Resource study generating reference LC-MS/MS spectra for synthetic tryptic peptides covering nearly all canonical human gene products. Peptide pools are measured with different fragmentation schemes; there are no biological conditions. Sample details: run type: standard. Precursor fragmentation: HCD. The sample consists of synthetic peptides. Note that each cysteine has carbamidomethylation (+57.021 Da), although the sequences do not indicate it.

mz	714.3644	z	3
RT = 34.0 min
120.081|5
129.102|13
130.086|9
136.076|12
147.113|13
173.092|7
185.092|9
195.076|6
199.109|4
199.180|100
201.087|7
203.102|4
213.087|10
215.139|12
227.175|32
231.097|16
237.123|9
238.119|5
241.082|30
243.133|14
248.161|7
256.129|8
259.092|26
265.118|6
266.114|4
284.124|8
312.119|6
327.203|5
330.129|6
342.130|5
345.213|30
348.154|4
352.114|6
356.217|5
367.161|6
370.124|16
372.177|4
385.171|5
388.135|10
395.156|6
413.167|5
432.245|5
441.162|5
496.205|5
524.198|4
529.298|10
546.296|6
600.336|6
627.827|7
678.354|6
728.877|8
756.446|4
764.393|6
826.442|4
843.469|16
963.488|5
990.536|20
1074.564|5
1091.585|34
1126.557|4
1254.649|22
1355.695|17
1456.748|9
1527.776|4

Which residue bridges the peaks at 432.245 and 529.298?
The spacing of 97.053 matches proline (P), whose residue mass is 97.053.

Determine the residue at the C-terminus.
K = lysine.

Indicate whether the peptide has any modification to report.
None to report.

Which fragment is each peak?
147.113  y1
248.161  y2
345.213  y3
432.245  y4
529.298  y5
600.336  y6
843.469  y8
990.536  y9
1091.585  y10
546.296  y10++
1254.649  y11
627.827  y11++
1355.695  y12
678.354  y12++
1456.748  y13
728.877  y13++
1527.776  y14
764.393  y14++
227.175  b2
356.217  b3
129.102  y1-H2O
130.086  y1-NH3
327.203  y3-H2O
826.442  y8-NH3
1074.564  y10-NH3
199.180  a2
173.092  AT internal
185.092  PS internal
199.109  PT internal
201.087  EA internal
203.102  TT internal
215.139  LE-CO internal
231.097  EE-CO internal
237.123  TY-CO internal
238.119  APS-H2O internal
241.082  EE-H2O internal
243.133  LE internal
256.129  APS internal
259.092  EE internal
265.118  TY internal
312.119  EEA-H2O internal
330.129  EEA internal
370.124  EEE-H2O internal
372.177  LEE internal
388.135  EEE internal
120.081  F immonium
136.076  Y immonium

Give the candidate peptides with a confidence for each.
LLEEEATTYTFSRAPSPTK
Assignment confidence: confident